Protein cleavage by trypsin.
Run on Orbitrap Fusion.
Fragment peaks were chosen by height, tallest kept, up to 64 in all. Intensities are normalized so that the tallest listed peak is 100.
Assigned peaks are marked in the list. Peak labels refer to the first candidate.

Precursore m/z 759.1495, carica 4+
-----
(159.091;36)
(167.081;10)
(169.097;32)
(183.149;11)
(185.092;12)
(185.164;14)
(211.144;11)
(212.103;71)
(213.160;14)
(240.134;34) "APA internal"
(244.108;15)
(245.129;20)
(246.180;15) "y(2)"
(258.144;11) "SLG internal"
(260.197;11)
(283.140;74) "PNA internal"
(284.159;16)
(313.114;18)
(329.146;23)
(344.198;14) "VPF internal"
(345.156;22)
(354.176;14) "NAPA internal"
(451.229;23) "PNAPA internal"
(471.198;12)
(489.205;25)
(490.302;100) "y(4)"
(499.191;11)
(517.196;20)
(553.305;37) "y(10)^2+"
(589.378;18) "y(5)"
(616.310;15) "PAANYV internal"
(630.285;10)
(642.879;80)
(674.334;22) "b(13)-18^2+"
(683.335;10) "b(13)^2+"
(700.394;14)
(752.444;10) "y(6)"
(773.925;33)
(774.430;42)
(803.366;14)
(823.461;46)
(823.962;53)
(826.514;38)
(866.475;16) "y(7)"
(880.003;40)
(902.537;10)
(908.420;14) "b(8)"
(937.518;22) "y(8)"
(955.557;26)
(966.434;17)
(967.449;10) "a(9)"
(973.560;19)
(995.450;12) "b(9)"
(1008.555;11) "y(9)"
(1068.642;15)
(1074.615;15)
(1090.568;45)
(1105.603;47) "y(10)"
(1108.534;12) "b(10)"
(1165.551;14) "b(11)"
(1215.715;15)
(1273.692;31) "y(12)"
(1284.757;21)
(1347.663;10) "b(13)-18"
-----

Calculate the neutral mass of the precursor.
In daltons, 3032.569, from (m/z − 1.00728) × 4.

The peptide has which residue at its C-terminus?
It is lysine (K).

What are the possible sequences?
1) MGYEDKLASLGVTLPNAPAPAANYVPFVK - almost certain, 99%
Further peaks fit a co-eluting peptide: GDTGWIVFDPLTAKETAAAALK, charge 3, m/z 759.07; its peaks: 260.197 y(2), 630.285 b(6), 774.430 y(8), 1074.615 y(11), 1284.757 y(13)